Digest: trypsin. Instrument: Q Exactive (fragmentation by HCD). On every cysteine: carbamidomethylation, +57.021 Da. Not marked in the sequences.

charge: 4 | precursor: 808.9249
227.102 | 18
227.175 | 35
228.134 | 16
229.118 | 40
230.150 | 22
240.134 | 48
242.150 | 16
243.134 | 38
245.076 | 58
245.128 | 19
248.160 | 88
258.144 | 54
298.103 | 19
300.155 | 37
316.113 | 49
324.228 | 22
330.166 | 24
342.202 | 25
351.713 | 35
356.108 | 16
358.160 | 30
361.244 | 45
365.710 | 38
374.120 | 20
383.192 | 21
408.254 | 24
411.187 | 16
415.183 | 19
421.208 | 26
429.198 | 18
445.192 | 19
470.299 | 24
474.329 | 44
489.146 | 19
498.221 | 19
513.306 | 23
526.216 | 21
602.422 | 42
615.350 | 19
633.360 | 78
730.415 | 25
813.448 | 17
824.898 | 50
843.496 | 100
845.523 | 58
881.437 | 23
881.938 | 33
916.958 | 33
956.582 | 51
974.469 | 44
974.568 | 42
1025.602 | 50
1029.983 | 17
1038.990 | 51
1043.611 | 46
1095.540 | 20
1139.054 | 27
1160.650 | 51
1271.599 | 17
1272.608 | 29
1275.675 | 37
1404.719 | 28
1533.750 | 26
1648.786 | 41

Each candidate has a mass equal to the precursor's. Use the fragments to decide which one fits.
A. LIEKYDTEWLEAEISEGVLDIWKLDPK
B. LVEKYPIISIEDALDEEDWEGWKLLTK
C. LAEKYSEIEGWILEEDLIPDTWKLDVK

LVEKYPIISIEDALDEEDWEGWKLLTK, labeled B.

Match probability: 99%
Annotation: 843.496 b7 | 248.160 y2 | 633.360 b5 | 845.523 y7 | 245.076 internal ED | 258.144 internal EK | 1160.650 y9 | 956.582 b8 | 1038.990 y17++ | 1025.602 b9-H2O | 824.898 y13++ | 316.113 internal EDA | 240.134 internal EK-H2O | 1043.611 b9 | 361.244 y3 | 974.469 y16++ | 474.329 y4 | 974.568 y8 | 602.422 y5 | 1648.786 y13 | 229.118 internal VE | 365.710 b6++ | 243.134 internal IE | 300.155 internal DAL | 1275.675 y10 | 227.175 internal II | 916.958 y15++ | 881.938 y14++ 13C | 358.160 internal IED | 1404.719 y11 | 1139.054 y19++ | 1533.750 y12 | 421.208 internal EKY | 730.415 b6 | 342.202 b3 | 470.299 b4 | 330.166 internal SIE | 513.306 b9-H2O++ | 881.437 y14++ | 230.150 y2-H2O | 324.228 internal PII | 1095.540 y18++ | 374.120 internal DEE | 298.103 internal EDA-H2O | 415.183 internal DALD | 615.350 b5-H2O | 489.146 internal DEED | 445.192 internal SIED | 429.198 internal IEDA | 1029.983 y17-H2O++ | 356.108 internal DEE-H2O